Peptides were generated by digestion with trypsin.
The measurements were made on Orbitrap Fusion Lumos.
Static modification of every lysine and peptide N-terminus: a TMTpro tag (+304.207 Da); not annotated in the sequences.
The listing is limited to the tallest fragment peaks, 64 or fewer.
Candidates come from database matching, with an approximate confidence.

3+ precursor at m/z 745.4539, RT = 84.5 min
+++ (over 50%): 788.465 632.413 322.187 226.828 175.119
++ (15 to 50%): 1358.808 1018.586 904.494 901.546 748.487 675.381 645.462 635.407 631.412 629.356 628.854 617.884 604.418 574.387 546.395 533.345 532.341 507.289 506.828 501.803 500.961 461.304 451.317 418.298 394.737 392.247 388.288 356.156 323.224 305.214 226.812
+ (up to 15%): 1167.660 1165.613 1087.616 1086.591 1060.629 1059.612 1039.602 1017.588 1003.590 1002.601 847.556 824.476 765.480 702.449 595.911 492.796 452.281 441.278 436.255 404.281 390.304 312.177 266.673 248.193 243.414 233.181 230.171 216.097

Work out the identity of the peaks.
635.41	y3
748.49	y4
847.56	y5
436.26	b1
507.29	b2
675.38	b4
788.47	b5
901.55	b6
1002.60	b7
1059.61	b8
305.21	intact tag

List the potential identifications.
MAPALLTGNTIVIKPS, 99%

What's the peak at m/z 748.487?
The signal at m/z 748.487 corresponds to y4, namely the last 4 residues (IKPS), charge 1+.

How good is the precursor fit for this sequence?
The calculated m/z equals 745.4528; accordingly, the error equals +1.5 ppm.

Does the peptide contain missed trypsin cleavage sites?
Zero.

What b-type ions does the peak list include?
b1, b2, b4, b5, b6, b7 and b8.